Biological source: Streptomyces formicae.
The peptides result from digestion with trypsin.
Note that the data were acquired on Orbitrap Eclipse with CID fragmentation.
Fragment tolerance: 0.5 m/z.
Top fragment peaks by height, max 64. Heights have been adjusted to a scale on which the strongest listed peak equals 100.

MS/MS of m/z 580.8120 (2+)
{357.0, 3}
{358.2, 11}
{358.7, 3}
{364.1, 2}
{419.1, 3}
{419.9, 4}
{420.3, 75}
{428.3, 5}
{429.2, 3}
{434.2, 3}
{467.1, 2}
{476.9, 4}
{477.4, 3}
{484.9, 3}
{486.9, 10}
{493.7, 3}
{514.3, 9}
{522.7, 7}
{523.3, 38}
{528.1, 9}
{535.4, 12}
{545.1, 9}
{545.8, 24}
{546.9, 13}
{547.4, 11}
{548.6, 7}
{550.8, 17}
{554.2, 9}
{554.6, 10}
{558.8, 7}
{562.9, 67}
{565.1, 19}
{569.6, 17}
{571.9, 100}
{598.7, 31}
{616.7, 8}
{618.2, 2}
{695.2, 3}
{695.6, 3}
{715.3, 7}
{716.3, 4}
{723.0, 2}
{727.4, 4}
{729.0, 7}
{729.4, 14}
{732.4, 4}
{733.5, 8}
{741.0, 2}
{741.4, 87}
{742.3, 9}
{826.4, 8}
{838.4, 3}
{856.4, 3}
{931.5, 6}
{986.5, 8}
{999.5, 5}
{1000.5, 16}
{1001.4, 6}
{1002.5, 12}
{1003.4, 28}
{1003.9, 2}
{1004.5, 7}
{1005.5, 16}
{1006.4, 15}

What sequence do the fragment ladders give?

The precursor m/z of 580.8120 at charge 2+ translates to a neutral mass of 1159.609 Da.

y ladder (C-terminus first), start = water + proton (19.018):
y? 434.2: +415.2 = unidentified residues
y? 547.4: +113.2 = L/I
y? 741.4: +194.0 = a gap (could be G + H, or P + P, in either order)
From the last y ion up to MH+: 419.2 = D with the terminal +304.21

b series, reading in from the N-terminus, initial value a proton (1.007):
b1 420.3: +419.3 = D with the terminal +304.21
b2 477.4: +57.1 = G
b4 727.4: +250.0 = a gap (could be H + L/I, or S + Y, in either order)
b5 826.4: +99.0 = V
b6 986.5: +160.1 = C(+57.02)
Final b -> MH+ less water: 156.1 = R

From b 477.4, y 547.4 and the neutral mass: 136.8 = H

Peptide: [+304.2071]-DGHLVC[+57.0215]R | calculated mass: 1159.609 Da. The steps do not tell L from I, so the letters chosen there are not shown by the ladders.

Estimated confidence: secure
Assigned peaks: b1 420.3, y3 434.2, b2 477.4, y4 547.4, precursor-H2O²⁺ 571.9, b4 727.4, y6 741.4, y6+i 742.3, b5 826.4, b6 986.5